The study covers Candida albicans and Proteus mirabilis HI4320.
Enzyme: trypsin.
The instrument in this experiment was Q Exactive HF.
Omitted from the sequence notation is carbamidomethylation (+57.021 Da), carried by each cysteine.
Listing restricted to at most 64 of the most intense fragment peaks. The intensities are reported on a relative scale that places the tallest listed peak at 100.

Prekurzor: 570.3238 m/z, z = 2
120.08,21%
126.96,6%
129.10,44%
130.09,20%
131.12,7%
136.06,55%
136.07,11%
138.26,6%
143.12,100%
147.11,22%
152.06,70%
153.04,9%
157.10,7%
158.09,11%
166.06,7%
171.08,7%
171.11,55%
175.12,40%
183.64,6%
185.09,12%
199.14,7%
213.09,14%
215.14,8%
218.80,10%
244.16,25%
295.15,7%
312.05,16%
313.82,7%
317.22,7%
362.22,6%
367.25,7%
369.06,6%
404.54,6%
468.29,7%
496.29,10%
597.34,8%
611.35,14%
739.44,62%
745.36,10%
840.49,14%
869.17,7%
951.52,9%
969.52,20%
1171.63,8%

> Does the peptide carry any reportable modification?
Modifications to report: none.

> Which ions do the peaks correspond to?
y1-H2O 129.10 | y1-NH3 130.09 | a2 143.12 | y1 147.11 | b2 171.11 | y2 244.16 | internal-PLR 367.25 | internal-TPLR 468.29 | y6 739.44 | y7 840.49 | y8-H2O 951.52 | y8 969.52

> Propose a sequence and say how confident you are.
GLETPLREPK
Match probability: 0.99

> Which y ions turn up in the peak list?
y1, y2, y6, y7 and y8.

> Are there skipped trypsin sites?
Yes; the enzyme missed 1, after R7.

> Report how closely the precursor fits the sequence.
Theory gives m/z 570.3246; the error is then -1.4 ppm.

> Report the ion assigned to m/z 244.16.
m/z 244.16 = y2; the last 2 residues (PK), charge 1+.